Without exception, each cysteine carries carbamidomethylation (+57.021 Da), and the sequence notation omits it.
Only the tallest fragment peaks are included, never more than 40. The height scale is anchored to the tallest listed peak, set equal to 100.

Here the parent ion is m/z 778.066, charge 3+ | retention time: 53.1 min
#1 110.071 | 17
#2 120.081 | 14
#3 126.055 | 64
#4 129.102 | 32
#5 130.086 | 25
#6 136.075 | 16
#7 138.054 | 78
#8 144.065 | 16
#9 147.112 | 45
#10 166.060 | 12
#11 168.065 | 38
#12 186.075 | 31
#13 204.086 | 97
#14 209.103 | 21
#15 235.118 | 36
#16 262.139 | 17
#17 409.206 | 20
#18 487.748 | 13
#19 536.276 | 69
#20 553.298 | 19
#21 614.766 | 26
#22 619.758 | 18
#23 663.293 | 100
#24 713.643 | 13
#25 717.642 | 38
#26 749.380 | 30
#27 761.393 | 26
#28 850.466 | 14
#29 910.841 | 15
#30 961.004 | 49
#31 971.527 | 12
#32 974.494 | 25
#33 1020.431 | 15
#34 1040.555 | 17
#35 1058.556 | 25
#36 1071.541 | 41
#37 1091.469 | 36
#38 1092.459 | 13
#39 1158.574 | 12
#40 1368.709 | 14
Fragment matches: no assignments
Suggested sequence: no reliable match

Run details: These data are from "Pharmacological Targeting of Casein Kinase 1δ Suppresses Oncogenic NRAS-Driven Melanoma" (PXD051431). The sample comes from Homo sapiens. Sample details: material: cells; treatment: bait: FLAG-S-USP46; extract: tandem affinity purification (anti-FLAG then S-protein). Cleaved with trypsin. Instrument and fragmentation method: Q Exactive, HCD.